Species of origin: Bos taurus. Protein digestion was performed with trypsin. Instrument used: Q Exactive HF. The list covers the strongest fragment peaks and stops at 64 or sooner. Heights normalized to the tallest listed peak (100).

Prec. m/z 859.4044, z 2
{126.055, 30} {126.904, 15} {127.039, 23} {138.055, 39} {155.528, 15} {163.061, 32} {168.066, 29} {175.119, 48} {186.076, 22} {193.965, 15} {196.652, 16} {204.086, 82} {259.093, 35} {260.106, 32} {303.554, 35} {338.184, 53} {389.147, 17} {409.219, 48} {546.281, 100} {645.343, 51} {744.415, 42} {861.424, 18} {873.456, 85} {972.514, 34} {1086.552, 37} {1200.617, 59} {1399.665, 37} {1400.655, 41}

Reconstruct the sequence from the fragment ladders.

The uncharged mass of the precursor at m/z 859.4044 (2+) is 1716.794 Da.

We read the y series from the C-terminus, starting from water plus a proton (19.018):
y1 175.119: +156.101 = R
y2 338.184: +163.065 = Y
y3 409.219: +71.035 = A
y4 546.281: +137.062 = H
y5 645.343: +99.062 = V
y6 744.415: +99.072 = V
y7 873.456: +129.041 = E
y8 972.514: +99.058 = V
y9 1086.552: +114.038 = N
From the final y ion to the full peptide (MH+): 631.25 = an unresolved gap

What the steps support is <gap 631.25>NVEVVHAYR; they leave the rest open.

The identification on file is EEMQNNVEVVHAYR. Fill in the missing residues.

631.25 = EEMQN (calculated 631.227)
Whole peptide: calculated 1716.789 Da, measured 1716.794.

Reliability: high
Assignments: 175.119 -> y1+, 259.093 -> b2+, 260.106 -> int(MQ), 338.184 -> y2+, 389.147 -> int(EMQ), 409.219 -> y3+, 546.281 -> y4+, 645.343 -> y5+, 744.415 -> y6+, 873.456 -> y7+, 972.514 -> y8+, 1086.552 -> y9+, 1200.617 -> y10+